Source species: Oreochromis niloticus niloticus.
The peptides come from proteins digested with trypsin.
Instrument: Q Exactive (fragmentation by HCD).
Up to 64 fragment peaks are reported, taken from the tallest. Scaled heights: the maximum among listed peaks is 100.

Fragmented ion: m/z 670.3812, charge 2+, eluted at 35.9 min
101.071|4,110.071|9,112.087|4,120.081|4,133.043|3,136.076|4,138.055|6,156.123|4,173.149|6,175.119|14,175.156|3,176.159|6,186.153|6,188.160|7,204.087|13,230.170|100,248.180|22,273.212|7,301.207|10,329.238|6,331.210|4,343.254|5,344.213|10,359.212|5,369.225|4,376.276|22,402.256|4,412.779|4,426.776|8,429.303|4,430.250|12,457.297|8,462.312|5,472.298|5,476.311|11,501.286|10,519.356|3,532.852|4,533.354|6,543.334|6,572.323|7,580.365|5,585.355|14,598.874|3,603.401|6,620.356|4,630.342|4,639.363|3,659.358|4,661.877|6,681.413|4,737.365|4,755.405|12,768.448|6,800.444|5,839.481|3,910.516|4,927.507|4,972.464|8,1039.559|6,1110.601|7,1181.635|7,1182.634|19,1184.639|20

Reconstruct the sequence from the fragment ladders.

The precursor is at m/z 670.3812, its charge is 2+, and its neutral mass is 1338.748 Da.

y ladder from the C-terminus, baseline water + proton = 19.018:
y1 376.276: +357.258 = K(+229.16)
y3 580.365: +204.089 = a mass that would fit F + G
y4 681.413: +101.048 = T
y5 768.448: +87.035 = S
y6 839.481: +71.033 = A
y7 910.516: +71.035 = A
y8 1039.559: +129.043 = E
The last y ion falls 300.20 short of MH+, which corresponds to A with the terminal +229.16

b series read N-terminus first; origin at a proton (1.007):
b1 301.207: +300.200 = A with the terminal +229.16
b2 430.250: +129.043 = E
b3 501.286: +71.036 = A
b4 572.323: +71.037 = A
b5 659.358: +87.035 = S

What the steps support is (tmt)-AEAAST<gap 204.089>K(tmt); they leave the rest open.

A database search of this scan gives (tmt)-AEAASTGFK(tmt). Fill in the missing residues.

GF accounts for the 204.089 gap (calc. 204.090).
Peptide mass: 1338.755 Da (calculated).

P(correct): 99%
Marked peaks: 230.170 -> intact tag | 376.276 -> y1 | 430.250 -> b2 | 501.286 -> b3 | 301.207 -> b1 | 273.212 -> a1 | 572.323 -> b4 | 768.448 -> y5 | 661.877 -> precursor-NH3^2+ | 1039.559 -> y8 | 580.365 -> y3 | 402.256 -> a2 | 681.413 -> y4 | 910.516 -> y7 | 659.358 -> b5 | 120.081 -> Imm-F | 839.481 -> y6